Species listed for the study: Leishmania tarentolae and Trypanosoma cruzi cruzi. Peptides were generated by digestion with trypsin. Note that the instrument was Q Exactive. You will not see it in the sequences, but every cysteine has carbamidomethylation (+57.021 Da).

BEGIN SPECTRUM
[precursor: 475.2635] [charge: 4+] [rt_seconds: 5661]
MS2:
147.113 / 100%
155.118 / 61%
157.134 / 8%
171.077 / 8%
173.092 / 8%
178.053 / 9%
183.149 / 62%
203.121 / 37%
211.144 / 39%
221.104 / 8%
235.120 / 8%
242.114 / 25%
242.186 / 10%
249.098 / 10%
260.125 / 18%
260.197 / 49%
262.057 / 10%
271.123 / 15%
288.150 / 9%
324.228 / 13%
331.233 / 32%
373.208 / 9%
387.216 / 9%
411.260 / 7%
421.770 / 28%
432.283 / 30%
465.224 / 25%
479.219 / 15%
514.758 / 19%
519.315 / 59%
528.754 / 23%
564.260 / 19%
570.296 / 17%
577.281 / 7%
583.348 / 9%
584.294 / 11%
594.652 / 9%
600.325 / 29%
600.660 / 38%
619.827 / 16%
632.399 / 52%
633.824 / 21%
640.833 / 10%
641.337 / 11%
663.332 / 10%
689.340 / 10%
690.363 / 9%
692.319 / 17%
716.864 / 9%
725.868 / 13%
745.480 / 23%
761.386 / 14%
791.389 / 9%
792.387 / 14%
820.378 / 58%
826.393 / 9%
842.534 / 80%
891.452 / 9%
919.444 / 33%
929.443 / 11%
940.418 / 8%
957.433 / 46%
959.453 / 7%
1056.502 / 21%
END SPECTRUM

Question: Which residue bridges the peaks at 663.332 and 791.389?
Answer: The gap equals 128.057 and corresponds to glutamine (Q), which has a residue mass of 128.059.

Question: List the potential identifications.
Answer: VMRFEQQHPLLSTALK - 99%

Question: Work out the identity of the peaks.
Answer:
| m/z | ion |
|---|---|
| 147.113 | y1 |
| 842.534 | y8 |
| 183.149 | internal-PL-CO |
| 519.315 | y5 |
| 632.399 | y6 |
| 260.197 | y2 |
| 211.144 | internal-PL |
| 600.660 | y15^3+ M+1 |
| 203.121 | a2 |
| 919.444 | b7 |
| 331.233 | y3 |
| 432.283 | y4 |
| 600.325 | y15^3+ |
| 421.770 | y8^2+ |
| 242.114 | internal-STA-H2O |
| 745.480 | y7 |
| 528.754 | b8^2+ |
| 1056.502 | b8 |
| 633.824 | b10^2+ |
| 564.260 | internal-MRFE |
| 260.125 | internal-STA |
| 324.228 | internal-PLL |
| 663.332 | b5 |
| 242.186 | y2-H2O |
| 583.348 | internal-PLLSTA |
| 791.389 | b6 |
| 891.452 | a7 |
| 373.208 | internal-LSTA |
| 288.150 | internal-MR |
| 387.216 | b3 |
| 690.363 | b11^2+ |
| 235.120 | internal-HP |
| 173.092 | internal-TA |
| 411.260 | internal-PLLS |
| 577.281 | b9^2+ |

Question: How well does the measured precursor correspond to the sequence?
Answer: Theoretical m/z 475.2634; mass error +0.3 ppm.

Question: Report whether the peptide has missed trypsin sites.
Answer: missed=1; after R3.